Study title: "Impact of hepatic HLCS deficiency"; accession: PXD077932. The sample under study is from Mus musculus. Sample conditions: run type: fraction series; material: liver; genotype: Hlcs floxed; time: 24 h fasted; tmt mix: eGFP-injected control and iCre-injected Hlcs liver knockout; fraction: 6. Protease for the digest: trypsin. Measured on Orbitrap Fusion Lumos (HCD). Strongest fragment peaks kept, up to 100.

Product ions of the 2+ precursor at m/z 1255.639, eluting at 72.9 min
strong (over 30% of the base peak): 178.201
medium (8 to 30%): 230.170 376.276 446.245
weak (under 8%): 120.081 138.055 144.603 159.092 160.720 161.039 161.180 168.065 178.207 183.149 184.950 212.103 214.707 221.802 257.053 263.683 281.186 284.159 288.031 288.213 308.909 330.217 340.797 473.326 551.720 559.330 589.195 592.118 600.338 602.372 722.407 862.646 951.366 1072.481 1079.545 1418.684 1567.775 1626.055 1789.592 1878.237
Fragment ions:
- 376.276: y1
- 722.407: y4
- 1567.775: y13
- 446.245: b2
- 559.330: b3
- 1418.684: b11
- 159.092: Imm-W
- 230.170: cleaved tag
Possible identities:
- [+229.1629]-TDLPTWSAAMDAGLESMQK[+229.1629]	90%
Modifications: a TMT 6/10/11-plex tag on the N-terminus and a TMT 6/10/11-plex tag on K19 | Molecular formula: C103[13C]8H178N24[15N]2O35S2 | Monoisotopic mass: 2509.2598 Da | Share of listed intensity explained: 29% | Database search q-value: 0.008 | Source protein: Triokinase/FMN cyclase (Tkfc, Q8VC30) | Measured neutral mass: 2509.263 Da | Order taken from the database: T1-D2, P4-W6, S7-D11, A12-E15, S16-Q18